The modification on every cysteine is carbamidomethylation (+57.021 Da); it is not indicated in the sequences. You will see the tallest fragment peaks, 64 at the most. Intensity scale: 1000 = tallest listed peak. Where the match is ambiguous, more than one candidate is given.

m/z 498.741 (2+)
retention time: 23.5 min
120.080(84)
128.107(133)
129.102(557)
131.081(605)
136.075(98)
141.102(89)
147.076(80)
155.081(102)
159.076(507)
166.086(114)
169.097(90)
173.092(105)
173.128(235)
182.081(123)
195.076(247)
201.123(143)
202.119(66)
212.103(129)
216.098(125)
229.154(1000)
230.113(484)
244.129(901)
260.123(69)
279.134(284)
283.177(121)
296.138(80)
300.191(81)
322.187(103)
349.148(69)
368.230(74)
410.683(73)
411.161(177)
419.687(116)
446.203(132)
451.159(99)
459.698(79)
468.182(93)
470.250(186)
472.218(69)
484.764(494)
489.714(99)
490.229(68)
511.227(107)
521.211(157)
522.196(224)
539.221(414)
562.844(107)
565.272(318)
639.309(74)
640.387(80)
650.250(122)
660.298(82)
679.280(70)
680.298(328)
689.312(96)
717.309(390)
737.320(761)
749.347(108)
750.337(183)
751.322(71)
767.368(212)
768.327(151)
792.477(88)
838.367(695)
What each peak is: 229.154 y2 +PL, 300.191 y3 +A, 639.309 y6 +DSH, 767.368 y7 +Q, 230.113 b2 +TQ, 349.148 b6^2, 768.327 b7 +A, 750.337 y7-NH3, 212.103 b2-H2O, 679.280 b6-H2O, 202.119 a2, 490.229 prec-NH3^2, 296.138 int(SHA), 411.161 int(DSHA), 468.182 int(QDSH)
Ranking:
1) TQQDSHAPL (99%)
Modifications: none
Molecular formula: C41H65N13O16
Calculated monoisotopic mass: 995.4672 Da
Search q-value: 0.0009
Measured neutral mass: 995.467 Da

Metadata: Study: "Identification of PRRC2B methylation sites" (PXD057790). Sample species: Homo sapiens. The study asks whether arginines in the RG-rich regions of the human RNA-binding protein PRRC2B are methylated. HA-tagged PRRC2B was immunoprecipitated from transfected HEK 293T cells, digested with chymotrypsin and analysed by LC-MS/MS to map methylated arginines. Anti-HA immunoprecipitation from HEK 293T cells; S-trap digestion with chymotrypsin, reduction and alkylation, Oasis HLB cleanup; nanoAcquity nanoLC on Q Exactive Plus, DDA Top10; Proteome Discoverer search for arginine methylation. Sample details: strain: HEK 293T; extract: chymotrypsin digest. Cleavage enzyme: chymotrypsin. Ions fragmented via HCD.